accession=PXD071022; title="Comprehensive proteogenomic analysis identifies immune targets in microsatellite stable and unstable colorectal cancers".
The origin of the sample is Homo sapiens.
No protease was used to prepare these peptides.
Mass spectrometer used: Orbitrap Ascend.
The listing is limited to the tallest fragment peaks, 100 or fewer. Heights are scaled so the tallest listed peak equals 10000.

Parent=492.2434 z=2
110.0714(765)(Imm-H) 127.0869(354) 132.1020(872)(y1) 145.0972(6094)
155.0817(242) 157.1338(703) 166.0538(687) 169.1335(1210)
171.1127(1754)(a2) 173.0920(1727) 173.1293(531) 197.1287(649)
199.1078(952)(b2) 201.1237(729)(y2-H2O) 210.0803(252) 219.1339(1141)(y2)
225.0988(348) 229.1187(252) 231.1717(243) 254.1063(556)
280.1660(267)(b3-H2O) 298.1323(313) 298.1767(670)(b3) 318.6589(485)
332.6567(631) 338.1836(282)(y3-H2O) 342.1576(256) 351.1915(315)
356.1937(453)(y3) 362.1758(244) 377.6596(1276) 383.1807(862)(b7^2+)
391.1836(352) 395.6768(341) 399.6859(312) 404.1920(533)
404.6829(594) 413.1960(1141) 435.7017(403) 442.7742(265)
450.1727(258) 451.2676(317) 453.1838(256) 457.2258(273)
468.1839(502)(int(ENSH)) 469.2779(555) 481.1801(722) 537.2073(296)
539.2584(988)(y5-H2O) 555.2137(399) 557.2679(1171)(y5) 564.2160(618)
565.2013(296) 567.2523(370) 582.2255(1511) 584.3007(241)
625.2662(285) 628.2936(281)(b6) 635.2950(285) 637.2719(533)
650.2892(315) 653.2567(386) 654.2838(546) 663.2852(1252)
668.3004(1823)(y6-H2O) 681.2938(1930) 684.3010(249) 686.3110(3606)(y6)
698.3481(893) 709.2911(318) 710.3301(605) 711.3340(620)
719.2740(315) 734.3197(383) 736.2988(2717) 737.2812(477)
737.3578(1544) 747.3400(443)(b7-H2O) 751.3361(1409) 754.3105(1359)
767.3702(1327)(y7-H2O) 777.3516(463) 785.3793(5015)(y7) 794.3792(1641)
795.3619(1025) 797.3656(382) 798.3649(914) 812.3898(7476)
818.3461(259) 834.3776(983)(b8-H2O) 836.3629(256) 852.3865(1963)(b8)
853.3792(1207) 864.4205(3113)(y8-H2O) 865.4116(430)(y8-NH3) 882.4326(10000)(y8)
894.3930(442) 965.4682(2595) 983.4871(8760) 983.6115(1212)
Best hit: TPVENSHSL, 0.99
Modified residues: none | Calculated monoisotopic mass: 982.4720 Da | Precursor mass error: +0.3 ppm | Backbone bonds with an ion: 7 of 8 | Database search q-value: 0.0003 | From protein: Protein NPAT (NPAT, Q14207) | Residues: 693-701 | Species: Homo sapiens | Stretches of unproven order: N5-S6
Apparently also in the isolation window: TANNDHTVL (2+), giving b2 173.0920, y2 231.1717, y4 469.2779, y5 584.3007, y6 698.3481, b7 754.3105, y7 812.3898, b8 853.3792